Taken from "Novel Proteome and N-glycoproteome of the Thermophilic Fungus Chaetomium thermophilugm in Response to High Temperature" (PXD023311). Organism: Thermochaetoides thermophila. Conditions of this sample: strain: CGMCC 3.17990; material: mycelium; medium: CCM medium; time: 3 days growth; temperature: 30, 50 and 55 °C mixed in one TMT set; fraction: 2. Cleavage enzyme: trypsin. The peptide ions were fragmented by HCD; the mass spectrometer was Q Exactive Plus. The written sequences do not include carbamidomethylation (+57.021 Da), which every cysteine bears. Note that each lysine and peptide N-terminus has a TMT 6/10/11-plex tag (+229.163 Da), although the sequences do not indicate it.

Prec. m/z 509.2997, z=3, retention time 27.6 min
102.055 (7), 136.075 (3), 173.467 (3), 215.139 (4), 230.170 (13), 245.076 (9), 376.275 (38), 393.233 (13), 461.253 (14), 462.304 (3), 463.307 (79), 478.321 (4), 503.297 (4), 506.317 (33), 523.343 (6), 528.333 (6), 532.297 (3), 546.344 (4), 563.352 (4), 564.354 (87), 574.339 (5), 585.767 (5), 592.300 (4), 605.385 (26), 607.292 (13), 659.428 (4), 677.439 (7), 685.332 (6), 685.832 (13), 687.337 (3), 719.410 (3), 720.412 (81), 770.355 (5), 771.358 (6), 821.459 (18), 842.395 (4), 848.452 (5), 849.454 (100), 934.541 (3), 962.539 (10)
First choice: YIVDELTSK
Assignment confidence: 99%
Monoisotopic mass: 1524.8805 Da
Error: -2.1 ppm
Share of listed intensity explained: 85%
Bonds covered: 8 of 8
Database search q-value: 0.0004
Protein: C-8 sterol isomerase (CTHT_0062240, G0SE32)
Organism: Chaetomium thermophilum
Fragment ions:
102.055 7 immonium E
136.075 3 immonium Y
173.467 3 none
215.139 4 int LT
230.170 13 tag ion
245.076 9 int DE
376.275 38 y1
393.233 13 b1
461.253 14 y6++
462.304 3 none
463.307 79 y2
478.321 4 a2
503.297 4 precursor-H2O+++
506.317 33 b2
523.343 6 none
528.333 6 none
532.297 3 none
546.344 4 y3-H2O
563.352 4 none
564.354 87 y3
574.339 5 none
585.767 5 none
592.300 4 none
605.385 26 b3
607.292 13 none
659.428 4 y4-H2O
677.439 7 y4
685.332 6 none
685.832 13 none
687.337 3 none
719.410 3 none
720.412 81 b4
770.355 5 none
771.358 6 none
821.459 18 a5
842.395 4 none
848.452 5 none
849.454 100 b5
934.541 3 a6
962.539 10 b6